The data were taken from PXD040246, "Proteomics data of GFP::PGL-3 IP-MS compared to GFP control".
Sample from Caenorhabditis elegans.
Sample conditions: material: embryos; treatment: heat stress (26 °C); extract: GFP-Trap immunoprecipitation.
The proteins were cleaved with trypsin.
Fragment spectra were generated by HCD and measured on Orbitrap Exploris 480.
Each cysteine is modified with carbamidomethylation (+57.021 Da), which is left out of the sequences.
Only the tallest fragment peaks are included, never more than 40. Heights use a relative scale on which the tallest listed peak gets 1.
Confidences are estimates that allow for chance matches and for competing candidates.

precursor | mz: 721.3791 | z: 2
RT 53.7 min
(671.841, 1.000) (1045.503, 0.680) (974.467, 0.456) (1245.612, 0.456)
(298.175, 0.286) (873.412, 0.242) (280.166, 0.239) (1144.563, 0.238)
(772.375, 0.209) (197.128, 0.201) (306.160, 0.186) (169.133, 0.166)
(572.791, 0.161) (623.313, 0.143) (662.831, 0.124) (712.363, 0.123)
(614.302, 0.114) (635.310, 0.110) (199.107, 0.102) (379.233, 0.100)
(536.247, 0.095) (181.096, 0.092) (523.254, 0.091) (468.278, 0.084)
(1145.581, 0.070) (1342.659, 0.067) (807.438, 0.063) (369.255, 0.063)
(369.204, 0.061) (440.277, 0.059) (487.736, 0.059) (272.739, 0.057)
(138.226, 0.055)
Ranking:
1. VPTVATTHVTEMR (secure)
Mods: none
Formula: C61H104N18O20S
Calculated monoisotopic mass: 1440.7395 Da
Precursor error: +2.9 ppm
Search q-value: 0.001
Observed mass: 1440.744 Da
Specificity: one end was not made by the enzyme
Peak annotations: a2+ (169.133) | internal PT-H2O (181.096) | b2+ (197.128) | internal PT (199.107) | b3-H2O+ (280.166) | b3+ (298.175) | y2+ (306.160) | b4-H2O+ (379.233) | b5+ (468.278) | y8++ (487.736) | y9++ (523.254) | y4+ (536.247) | y10++ (572.791) | y11-H2O++ (614.302) | y11++ (623.313) | y5+ (635.310) | y12-H2O++ (662.831) | y12++ (671.841) | parent-H2O++ (712.363) | y6+ (772.375) | b8+ (807.438) | y7+ (873.412) | y8+ (974.467) | y9+ (1045.503) | y10+ (1144.563) | y11+ (1245.612) | y12+ (1342.659)